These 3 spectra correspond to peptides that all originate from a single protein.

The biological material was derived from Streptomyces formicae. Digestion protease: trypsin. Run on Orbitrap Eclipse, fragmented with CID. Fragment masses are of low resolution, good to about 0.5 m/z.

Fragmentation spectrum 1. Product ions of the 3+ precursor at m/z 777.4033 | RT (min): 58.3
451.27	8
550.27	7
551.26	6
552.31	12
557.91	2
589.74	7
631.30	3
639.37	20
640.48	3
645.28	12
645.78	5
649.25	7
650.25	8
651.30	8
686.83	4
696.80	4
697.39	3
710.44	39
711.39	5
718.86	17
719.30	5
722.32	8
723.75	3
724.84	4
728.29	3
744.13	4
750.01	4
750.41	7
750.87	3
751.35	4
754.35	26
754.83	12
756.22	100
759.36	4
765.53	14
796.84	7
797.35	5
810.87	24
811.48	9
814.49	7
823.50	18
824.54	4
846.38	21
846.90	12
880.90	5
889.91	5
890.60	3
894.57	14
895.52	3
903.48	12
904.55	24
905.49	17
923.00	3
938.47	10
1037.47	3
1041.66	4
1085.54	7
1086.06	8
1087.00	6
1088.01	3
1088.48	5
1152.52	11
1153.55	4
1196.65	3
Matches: {"[+304.2071]-QAFGDDVDHM[+15.9949]AIASTK[+304.2071]": "confident"}
Annotation: 451.27 y1; 552.31 y2; 639.37 y3; 640.48 y3 isotope; 645.28 b9++; 710.44 y4; 711.39 y4 isotope; 718.86 b10++; 754.35 b11++ or y11++; 810.87 b12++; 823.50 y5; 824.54 y5 isotope; 846.38 b13++; 889.91 b14++; 894.57 y6; 895.52 y6 isotope; 938.47 b6; 1037.47 b7; 1041.66 y7; 1152.52 b8; 1153.55 b8 isotope

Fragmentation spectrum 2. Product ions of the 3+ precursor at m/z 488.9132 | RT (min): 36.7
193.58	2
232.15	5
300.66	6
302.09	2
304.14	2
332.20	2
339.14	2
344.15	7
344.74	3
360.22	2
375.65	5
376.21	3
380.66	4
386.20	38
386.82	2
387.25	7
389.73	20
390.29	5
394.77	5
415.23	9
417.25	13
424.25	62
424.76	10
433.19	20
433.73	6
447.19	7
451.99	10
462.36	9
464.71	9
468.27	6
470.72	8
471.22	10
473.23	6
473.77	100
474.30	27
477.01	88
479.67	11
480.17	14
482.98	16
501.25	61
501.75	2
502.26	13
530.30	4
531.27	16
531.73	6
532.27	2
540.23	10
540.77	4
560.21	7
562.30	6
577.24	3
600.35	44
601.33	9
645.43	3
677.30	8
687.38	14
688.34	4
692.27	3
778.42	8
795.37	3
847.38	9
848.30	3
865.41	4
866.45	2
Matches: {"[+304.2071]-AGEDTSVDPNR": "confident"}
Annotation: 300.66 y5++; 344.15 y6++; 376.21 b1; 386.20 y3; 389.73 b5++; 394.77 y7++; 415.23 b2-H2O; 424.25 b6-H2O++; 433.19 b2 or b6++; 473.77 b7-H2O++; 501.25 y4; 531.27 b8-H2O++; 540.23 b8++; 562.30 b3; 600.35 y5; 601.33 y5 isotope; 677.30 b4; 687.38 y6; 688.34 y6 isotope; 778.42 b5; 847.38 b6-H2O; 848.30 b6-H2O isotope; 865.41 b6; 866.45 b6 isotope

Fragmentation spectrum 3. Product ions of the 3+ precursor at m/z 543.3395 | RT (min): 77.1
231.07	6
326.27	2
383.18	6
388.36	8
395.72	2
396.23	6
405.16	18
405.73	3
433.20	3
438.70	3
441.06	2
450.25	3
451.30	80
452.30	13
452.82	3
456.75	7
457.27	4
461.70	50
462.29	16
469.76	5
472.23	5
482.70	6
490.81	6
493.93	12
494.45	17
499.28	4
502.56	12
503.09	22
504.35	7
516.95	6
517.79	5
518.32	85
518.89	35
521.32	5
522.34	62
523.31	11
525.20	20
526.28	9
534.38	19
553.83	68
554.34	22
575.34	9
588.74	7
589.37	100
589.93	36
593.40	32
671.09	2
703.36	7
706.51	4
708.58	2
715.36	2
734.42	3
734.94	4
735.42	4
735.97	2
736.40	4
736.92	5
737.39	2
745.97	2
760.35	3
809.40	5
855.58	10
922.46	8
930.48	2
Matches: {"[+304.2071]-SAQFALIAAK[+304.2071]": "confident"}
Annotation: 405.16 b5++; 451.30 y1; 452.30 y1 isotope; 461.70 b6++; 504.35 y2-H2O; 518.32 b7++; 522.34 y2; 523.31 y2 isotope; 553.83 b8++; 575.34 y3-H2O; 589.37 b9++; 593.40 y3; 706.51 y4; 809.40 b5; 922.46 b6

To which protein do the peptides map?
3-oxoacyl-[acyl-carrier-protein] synthase 2 (KY5_2468, A0A291Q7I7).

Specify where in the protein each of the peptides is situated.
SAQFALIAAK (75-84), AGEDTSVDPNR (96-106), QAFGDDVDHMAIASTK (327-342).

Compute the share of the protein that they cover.
37/420 residues (9%).